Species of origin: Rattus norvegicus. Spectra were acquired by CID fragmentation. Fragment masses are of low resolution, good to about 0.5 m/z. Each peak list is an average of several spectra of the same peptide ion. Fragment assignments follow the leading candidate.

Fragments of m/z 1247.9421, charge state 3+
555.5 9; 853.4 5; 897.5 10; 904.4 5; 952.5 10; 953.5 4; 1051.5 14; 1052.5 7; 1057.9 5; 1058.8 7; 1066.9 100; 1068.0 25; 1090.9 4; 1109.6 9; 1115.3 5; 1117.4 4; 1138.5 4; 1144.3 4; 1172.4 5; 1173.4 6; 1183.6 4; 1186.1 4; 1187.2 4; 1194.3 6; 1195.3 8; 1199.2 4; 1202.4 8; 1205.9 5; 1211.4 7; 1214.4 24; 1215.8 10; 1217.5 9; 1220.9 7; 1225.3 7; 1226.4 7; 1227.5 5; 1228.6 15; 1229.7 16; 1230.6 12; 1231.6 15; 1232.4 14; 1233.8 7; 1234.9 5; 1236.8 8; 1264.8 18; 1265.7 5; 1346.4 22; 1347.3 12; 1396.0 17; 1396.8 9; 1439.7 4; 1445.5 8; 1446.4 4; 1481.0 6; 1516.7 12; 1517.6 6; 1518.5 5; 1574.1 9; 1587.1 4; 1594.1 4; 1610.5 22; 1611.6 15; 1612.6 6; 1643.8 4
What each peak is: 1109.6 y8, 555.5 y8++, 1066.9 y18++, 1264.8 y22++, 1346.4 y23++ +Y, 1396.0 y24++ +V, 1445.5 y25++ +V, 1481.0 y26++ +A, 1516.7 y27++ +A, 1574.1 y28++ +D, 853.4 b8, 952.5 b9 +V, 1051.5 b10 +V, 1214.4 b11 +Y, 1610.5 b15, 953.5 b9 13C, 1052.5 b10 13C, 1611.6 b15 13C
Proposed peptide: ALC(cam)NHDAAVVYPSPDPLETPTGVLDFYGQRPWR
P(correct): 90%
Other contenders: none in contention
Mods: carbamidomethylation on C3
Molecular formula: C169H249N45O50S
Theoretical neutral mass: 3740.8046 Da
Cleavages seen: 9 of 32